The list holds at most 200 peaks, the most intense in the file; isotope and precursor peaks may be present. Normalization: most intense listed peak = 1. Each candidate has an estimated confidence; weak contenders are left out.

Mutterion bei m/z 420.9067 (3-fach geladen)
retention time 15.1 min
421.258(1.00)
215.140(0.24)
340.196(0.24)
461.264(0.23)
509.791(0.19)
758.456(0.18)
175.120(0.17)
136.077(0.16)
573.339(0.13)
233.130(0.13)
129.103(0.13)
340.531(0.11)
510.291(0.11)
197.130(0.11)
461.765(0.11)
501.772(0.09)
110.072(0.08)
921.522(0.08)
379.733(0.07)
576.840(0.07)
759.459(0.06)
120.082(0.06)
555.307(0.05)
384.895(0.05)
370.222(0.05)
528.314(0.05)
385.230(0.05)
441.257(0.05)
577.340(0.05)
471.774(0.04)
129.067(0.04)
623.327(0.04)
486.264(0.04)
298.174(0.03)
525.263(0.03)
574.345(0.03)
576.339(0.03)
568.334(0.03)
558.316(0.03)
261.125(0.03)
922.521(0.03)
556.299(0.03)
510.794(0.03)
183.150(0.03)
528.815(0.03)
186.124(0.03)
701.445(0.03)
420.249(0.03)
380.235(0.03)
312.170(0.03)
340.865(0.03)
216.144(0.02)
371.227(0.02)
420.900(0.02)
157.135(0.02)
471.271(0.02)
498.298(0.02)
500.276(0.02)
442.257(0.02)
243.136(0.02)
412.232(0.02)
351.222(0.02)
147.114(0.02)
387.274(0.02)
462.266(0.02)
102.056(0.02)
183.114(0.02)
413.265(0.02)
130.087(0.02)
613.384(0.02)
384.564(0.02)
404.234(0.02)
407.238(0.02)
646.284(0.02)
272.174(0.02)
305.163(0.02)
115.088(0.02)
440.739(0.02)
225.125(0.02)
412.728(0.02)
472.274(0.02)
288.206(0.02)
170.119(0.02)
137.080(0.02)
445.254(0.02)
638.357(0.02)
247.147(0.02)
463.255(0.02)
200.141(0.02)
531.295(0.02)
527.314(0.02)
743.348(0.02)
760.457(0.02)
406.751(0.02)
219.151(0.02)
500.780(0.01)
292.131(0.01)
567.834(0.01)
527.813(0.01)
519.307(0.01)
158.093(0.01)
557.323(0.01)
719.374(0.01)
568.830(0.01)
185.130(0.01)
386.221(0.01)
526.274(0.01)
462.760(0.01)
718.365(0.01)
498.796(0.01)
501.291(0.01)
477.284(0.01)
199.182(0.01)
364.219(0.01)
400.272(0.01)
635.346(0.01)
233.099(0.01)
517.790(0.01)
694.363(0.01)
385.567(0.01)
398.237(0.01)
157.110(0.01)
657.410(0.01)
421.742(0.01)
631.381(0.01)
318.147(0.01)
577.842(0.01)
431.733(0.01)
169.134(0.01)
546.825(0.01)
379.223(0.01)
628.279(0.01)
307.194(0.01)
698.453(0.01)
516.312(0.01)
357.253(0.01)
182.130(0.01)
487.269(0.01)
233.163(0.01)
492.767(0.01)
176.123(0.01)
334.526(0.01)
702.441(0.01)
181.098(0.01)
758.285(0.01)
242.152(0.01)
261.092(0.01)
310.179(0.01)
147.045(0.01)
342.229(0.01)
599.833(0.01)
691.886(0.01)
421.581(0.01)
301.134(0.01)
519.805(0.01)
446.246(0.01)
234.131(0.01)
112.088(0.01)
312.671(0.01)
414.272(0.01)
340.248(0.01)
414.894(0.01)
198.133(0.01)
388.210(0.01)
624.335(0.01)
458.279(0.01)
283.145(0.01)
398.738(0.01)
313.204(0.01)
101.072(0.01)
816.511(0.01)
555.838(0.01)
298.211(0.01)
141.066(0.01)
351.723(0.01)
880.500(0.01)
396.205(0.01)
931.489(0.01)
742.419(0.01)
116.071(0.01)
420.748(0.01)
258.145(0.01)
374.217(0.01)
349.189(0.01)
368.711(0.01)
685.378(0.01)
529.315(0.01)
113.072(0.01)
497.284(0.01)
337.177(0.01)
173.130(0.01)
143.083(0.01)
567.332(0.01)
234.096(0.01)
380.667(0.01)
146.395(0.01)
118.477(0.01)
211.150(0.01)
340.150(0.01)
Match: EIPYGKGEVLR (near certain)
Chemical formula: C57H93N15O17
Calculated monoisotopic mass: 1259.6874 Da
Matched intensity: 38%
Cleavages seen: 9 of 10
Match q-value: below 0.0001
Ions assigned: a1 (102.056), R-NH3 immonium (112.088), Y immonium (136.077), Y immonium M+1 (137.080), y1-H2O (157.110), y1-NH3 (158.093), y1 (175.120), y1 M+1 (176.123), a2 (215.140), a2 M+1 (216.144), b2-H2O (225.125), b2 (243.136), y2 (288.206), int(PYG) (318.147), y9^3 (340.196), y9^3 M+1 (340.531), y9^3 M+2 (340.865), int(YGK) (349.189), y6^2 (351.222), y6^2 M+1 (351.723), y7^2 (379.733), y7^2 M+1 (380.235), y3 (387.274), int(PYGK) (446.246), y8^2 (461.264), y8^2 M+1 (461.765), y8^2 M+2 (462.266), y9^2 (509.791), y9^2 M+1 (510.291), y9^2 M+2 (510.794), y4 (516.312), y10-H2O^2 (557.323), y5 (573.339), y5 M+1 (574.345), y7 (758.456), y7 M+1 (759.459), y7 M+2 (760.457), y8 (921.522), y8 M+1 (922.521)
Probable co-eluting peptide: RVGGANYQVPIEVRPERR [z=5] - b4 (370.222), b5 (441.257), b6 (555.307), b7 (718.365)

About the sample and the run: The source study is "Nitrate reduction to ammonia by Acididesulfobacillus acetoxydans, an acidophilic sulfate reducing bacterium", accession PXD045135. organism=Acididesulfobacillus acetoxydans. Sample details: strain: DSM 29876; material: cells; medium: anoxic basal medium with glycerol and yeast extract; time: mid-exponential phase; treatment: nitrate as electron acceptor (20 mM nitrate). Proteolytic enzyme: trypsin. Spectra were recorded on Orbitrap Exploris 480 using HCD fragmentation.